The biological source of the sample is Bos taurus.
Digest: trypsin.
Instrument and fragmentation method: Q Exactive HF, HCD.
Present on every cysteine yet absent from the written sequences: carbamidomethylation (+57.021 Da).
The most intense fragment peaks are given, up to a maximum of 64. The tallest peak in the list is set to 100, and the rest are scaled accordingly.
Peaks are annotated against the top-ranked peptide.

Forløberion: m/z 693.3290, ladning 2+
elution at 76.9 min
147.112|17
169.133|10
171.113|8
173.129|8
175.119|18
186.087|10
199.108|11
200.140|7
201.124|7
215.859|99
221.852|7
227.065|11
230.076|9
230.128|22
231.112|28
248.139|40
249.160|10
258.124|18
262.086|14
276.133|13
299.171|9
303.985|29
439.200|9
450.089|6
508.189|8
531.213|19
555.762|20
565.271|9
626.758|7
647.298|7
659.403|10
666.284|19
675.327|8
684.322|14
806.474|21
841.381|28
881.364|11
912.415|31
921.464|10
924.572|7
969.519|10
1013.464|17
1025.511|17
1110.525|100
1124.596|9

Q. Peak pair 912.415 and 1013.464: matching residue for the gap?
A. The gap amounts to 101.049; the matching residue is threonine (T) at residue mass 101.048.

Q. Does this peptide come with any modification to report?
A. No, nothing to report.

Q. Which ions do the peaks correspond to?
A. 175.12 is y1, 565.27 is y4, 841.38 is y6, 912.42 is y7, 1013.46 is y8, 1110.53 is y9, 555.76 is y9^2, 276.13 is b2, 258.12 is b2-18, 248.14 is a2, 684.32 is prec-18^2

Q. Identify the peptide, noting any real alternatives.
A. QFPTAFEFNER [very high]

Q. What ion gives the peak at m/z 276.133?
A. You are looking at b2 at m/z 276.133, which corresponds to the first 2 residues (QF), charge 1+.

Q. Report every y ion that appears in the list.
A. y1, y4, y6, y7, y8 and y9.

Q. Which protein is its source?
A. Myotubularin (MTM1, A6QLT4), residues 451 to 461.